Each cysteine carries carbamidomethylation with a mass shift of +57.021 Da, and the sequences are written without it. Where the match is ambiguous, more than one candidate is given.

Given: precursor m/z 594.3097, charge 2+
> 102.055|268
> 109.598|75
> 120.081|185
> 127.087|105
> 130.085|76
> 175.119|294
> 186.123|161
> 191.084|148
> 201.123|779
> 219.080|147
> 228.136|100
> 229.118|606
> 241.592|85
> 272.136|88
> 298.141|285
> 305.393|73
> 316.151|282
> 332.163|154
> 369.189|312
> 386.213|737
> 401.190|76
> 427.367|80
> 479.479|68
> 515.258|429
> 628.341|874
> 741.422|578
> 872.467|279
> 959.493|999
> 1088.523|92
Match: VESMLIEPNR (confidence 0.99)
Mods: none; Precursor error: +2.7 ppm; Intensity explained: 87%; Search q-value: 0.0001; Neutral mass: 1186.605 Da
Fragment annotation:
959.493: y8
628.341: y5
201.123: a2
386.213: y3
229.118: b2
741.422: y6
515.258: y4
369.189: y3-17
175.119: y1
298.141: b3-18
316.151: b3
872.467: y7
102.055: imm. E
332.163: int(SML)
191.084: int(SM-28)
219.080: int(SM)
1088.523: y9
272.136: y2-17

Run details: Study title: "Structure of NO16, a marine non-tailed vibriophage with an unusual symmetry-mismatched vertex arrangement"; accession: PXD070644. The study covers Vibrio anguillarum and Elsinorevirus NO16. The sample: material: SDS-PAGE gel band (60 kDa) of purified phage preparation; extract: in-gel trypsin digestion. Proteins were cut into peptides with trypsin. MS2 spectra: HCD, acquired on Orbitrap Exploris 240.